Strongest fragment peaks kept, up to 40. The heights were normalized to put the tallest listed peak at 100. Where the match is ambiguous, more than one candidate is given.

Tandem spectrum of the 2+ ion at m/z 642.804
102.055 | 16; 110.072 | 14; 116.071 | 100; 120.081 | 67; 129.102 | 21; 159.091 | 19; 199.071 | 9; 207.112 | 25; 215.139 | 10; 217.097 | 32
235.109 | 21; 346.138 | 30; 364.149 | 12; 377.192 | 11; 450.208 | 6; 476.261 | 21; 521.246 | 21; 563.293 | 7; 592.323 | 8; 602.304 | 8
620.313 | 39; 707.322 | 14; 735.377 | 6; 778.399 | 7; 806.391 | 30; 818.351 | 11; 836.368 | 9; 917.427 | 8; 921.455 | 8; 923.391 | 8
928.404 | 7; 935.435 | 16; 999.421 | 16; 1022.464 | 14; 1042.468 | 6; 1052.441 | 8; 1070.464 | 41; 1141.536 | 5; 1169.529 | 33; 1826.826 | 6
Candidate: FSEWGSPHAAVP (99%)
Calculated monoisotopic mass: 1283.5935 Da
Intensity explained: 68%
Cleavages seen: 7 of 11
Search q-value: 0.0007
From protein: Pancreatic polypeptide prohormone (PPY, P01298)
Measured neutral mass: 1283.593 Da
Order not fixed by the main ion series: F1-S2, G5-H8
Fragment ions: 102.06 E immonium, 110.07 H immonium, 116.07 y1, 120.08 F immonium, 159.09 W immonium, 207.11 a2, 215.14 y2, 217.10 b2-H2O, 235.11 b2, 346.14 b3-H2O, 364.15 b3, 377.19 internal-PHAA, 476.26 internal-PHAAV, 735.38 y8, 921.46 y9, 928.40 b8, 999.42 b9, 1042.47 a10, 1052.44 b10-H2O, 1070.46 b10, 1141.54 a11, 1169.53 b11

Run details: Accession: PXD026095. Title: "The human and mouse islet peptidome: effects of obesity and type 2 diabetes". The study covers Homo sapiens and Mus musculus. Keep in mind that nobody digested this sample with a protease before measuring it. MS used: Q Exactive.